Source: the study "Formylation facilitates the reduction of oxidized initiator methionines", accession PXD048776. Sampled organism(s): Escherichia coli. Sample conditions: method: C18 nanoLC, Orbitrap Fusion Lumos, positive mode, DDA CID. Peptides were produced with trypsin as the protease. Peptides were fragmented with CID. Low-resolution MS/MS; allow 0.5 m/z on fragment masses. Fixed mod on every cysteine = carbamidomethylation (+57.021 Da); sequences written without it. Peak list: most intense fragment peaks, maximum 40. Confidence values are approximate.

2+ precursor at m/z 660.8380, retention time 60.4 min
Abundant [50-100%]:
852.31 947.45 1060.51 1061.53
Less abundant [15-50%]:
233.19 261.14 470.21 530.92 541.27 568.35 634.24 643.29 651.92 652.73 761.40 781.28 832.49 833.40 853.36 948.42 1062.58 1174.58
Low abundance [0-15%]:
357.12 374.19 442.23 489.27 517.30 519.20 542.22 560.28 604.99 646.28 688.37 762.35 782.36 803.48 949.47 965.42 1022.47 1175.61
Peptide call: LFIDADEEQIK
Match probability: 99%
Runners-up: n/a
PTMs: none; Monoisotopic mass: 1319.6609 Da; Share of listed intensity explained: 40%; Backbone bonds with an ion: 7 of 10; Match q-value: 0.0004; Source protein: Pyridoxine 5'-phosphate synthase (pdxJ, P0A795); Location: 132-142; Protein's organism: Escherichia coli; Observed mass: 1319.661 Da; Peptide ends: one end was not made by the enzyme
Peaks accounted for: [(517.30, "y4+"), (646.28, "y5+"), (761.40, "y6+"), (832.49, "y7+"), (947.45, "y8+"), (1060.51, "y9+"), (530.92, "y9++"), (261.14, "b2+"), (374.19, "b3+"), (489.27, "b4+"), (560.28, "b5+"), (1174.58, "b10+"), (357.12, "b3-NH3+"), (233.19, "a2+"), (651.92, "precursor-H2O++"), (762.35, "y6+ 13C"), (1175.61, "b10+ 13C")]